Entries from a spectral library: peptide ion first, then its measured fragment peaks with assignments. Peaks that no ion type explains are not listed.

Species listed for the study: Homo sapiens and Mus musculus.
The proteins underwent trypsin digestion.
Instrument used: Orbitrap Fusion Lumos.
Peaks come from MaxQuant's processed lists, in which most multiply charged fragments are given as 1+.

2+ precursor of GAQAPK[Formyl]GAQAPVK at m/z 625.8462
129.066 = 0.10 b2; 129.103 = 0.16 y1-18; 130.086 = 0.06 y1-17; 147.113 = 0.11 y1; 169.097 = 0.07 internal AP
172.107 = 0.03 internal AQ-28; 200.104 = 0.08 internal AQ; 226.156 = 0.10 internal PK[Formyl]-28; 254.151 = 0.12 internal PK[Formyl]; 257.125 = 0.23 b3
297.157 = 0.13 internal QAP; 311.173 = 0.05 internal PK[Formyl]G; 325.189 = 0.03 internal APK[Formyl]; 328.162 = 0.07 b4; 343.235 = 0.13 y3
382.209 = 0.04 internal APK[Formyl]G; 414.272 = 0.07 y4; 510.268 = 0.07 internal PK[Formyl]GAQ; 553.311 = 0.07 y11-17^2+; 563.296 = 0.03 b6-18
581.307 = 0.24 b6; 613.371 = 0.04 y6; 670.389 = 0.15 y7; 826.487 = 0.06 y8; 923.534 = 1.00 y9
994.576 = 0.16 y10
Estimated probability: 90%

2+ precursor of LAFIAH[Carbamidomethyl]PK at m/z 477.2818
110.071 = 0.11 H immonium; 120.080 = 1.00 F immonium; 129.102 = 0.18 y1-18; 130.086 = 0.06 y1-17; 147.113 = 0.12 y1
157.133 = 0.61 a2; 185.128 = 0.38 b2; 244.166 = 0.19 y2; 311.688 = 0.07 y5^2+; 332.197 = 0.15 b3
379.210 = 0.26 internal IAH[Carbamidomethyl]; 385.222 = 0.18 y6^2+; 403.235 = 0.04 internal AFIA; 438.248 = 0.17 y3; 509.285 = 0.67 y4
526.279 = 0.36 internal FIAH[Carbamidomethyl]; 622.368 = 0.60 y5; 769.437 = 0.88 y6; 840.472 = 0.55 y7
Estimated probability: 90%

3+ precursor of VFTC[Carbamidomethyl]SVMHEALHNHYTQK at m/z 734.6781
219.149 = 1.00 a2; 247.144 = 0.30 b2; 257.162 = 0.12 y2-18; 258.146 = 0.20 y2-17; 320.135 = 0.06 internal HEA-18
329.128 = 0.17 internal C[Carbamidomethyl]SV-18; 331.108 = 0.18 internal TC[Carbamidomethyl]S-18; 338.145 = 0.10 internal HEA; 347.138 = 0.14 internal C[Carbamidomethyl]SV; 349.118 = 0.11 internal TC[Carbamidomethyl]S
376.220 = 0.26 y3; 398.149 = 0.09 internal MHE; 402.179 = 0.08 internal HYT; 415.173 = 0.10 internal NHY; 451.232 = 0.10 internal HEAL
478.177 = 0.07 internal C[Carbamidomethyl]SVM; 539.282 = 0.18 y4; 658.333 = 0.08 y5-18; 676.341 = 0.21 y5; 689.338 = 0.14 y11^2+
754.856 = 0.11 y12^2+; 773.362 = 0.09 y6-17; 790.388 = 0.18 y6; 839.383 = 0.07 y14-17^2+; 847.902 = 0.12 y14^2+
910.405 = 0.11 y7-17; 927.441 = 0.26 y7; 978.457 = 0.11 y16^2+; 1040.532 = 0.06 y8; 1094.531 = 0.12 y9-17
1111.561 = 0.23 y9; 1222.589 = 0.09 y10-18; 1223.558 = 0.06 y10-17; 1240.602 = 0.14 y10; 1360.634 = 0.09 y11-17
1377.667 = 0.17 y11; 1508.705 = 0.12 y12
Estimated probability: 99%

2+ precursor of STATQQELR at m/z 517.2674
101.071 = 0.08 Q immonium; 102.055 = 0.09 E immonium; 161.092 = 0.21 a2; 171.077 = 0.36 b2-18; 175.119 = 0.24 y1
189.087 = 0.13 b2; 242.115 = 0.19 b3-18; 288.204 = 0.25 y2; 414.223 = 0.14 y7-18^2+; 417.249 = 0.08 y3
528.282 = 0.11 y4-17; 545.307 = 0.46 y4; 656.339 = 0.12 y5-17; 673.366 = 0.46 y5; 774.414 = 0.75 y6
845.450 = 1.00 y7
Estimated probability: 99%

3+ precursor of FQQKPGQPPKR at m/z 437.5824
120.081 = 0.47 F immonium; 155.082 = 0.02 internal PG; 175.119 = 0.09 y1; 195.113 = 0.02 internal PP; 226.156 = 0.04 internal KP
249.164 = 0.09 y4^2+; 257.125 = 0.02 internal QQ; 259.109 = 0.07 b2-17; 276.135 = 0.12 b2; 283.141 = 0.07 internal PGQ
323.208 = 0.03 internal PPK; 381.716 = 0.02 y7-17^2+; 400.267 = 0.14 y3; 404.193 = 0.02 b3; 445.768 = 0.01 y8-17^2+
479.309 = 0.01 y4-18; 480.294 = 0.04 y4-17; 497.320 = 0.53 y4; 608.356 = 0.04 y5-17; 625.377 = 0.01 y5
665.375 = 0.01 y6-17; 682.399 = 0.08 y6; 762.423 = 0.07 y7-17; 779.452 = 1.00 y7; 797.396 = 0.02 b7-17
907.548 = 0.13 y8; 1018.584 = 0.19 y9-17; 1146.645 = 0.34 y10-17
Estimated probability: 99%